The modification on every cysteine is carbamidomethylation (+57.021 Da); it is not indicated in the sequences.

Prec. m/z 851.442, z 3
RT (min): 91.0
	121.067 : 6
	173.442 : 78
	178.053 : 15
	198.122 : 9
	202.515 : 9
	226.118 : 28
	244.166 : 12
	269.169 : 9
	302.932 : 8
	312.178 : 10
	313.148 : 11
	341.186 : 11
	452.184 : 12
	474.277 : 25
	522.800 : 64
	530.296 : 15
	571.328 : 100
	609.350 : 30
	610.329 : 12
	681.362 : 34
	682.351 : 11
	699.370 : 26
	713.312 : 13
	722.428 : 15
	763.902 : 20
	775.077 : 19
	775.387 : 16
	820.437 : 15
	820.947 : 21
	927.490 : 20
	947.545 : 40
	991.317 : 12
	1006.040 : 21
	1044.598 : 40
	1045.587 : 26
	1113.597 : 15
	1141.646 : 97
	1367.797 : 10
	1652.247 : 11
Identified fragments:
226.118	internal-PQ
312.178	y2
341.186	b4
474.277	y8++
522.800	y9++
571.328	y10++
609.350	y5
681.362	b8-H2O
699.370	b8
722.428	y6
927.490	y17++
947.545	y8
1044.598	y9
1141.646	y10
Potential peptides:
* APATSASIPDTSSPQPPPQLPSIHR: 90%
Chemical formula: C111H178N32O37
Calculated mass: 2551.3031 Da
Share of listed intensity explained: 57%
Backbone bonds with an ion: 8 of 24
Observed mass: 2551.304 Da
Order not fixed by the main ion series: A1-T4, S5-I8, P9-Q15, P18-Q19, P21-I23, H24-R25

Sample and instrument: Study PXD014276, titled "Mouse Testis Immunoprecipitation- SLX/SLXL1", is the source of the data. The biological material was derived from Mus musculus. Experimental condition: material: testis lysate; treatment: SLX/SLXL1 antibody immunoprecipitation. Proteins were digested with trypsin. The experiment used HCD for fragmentation.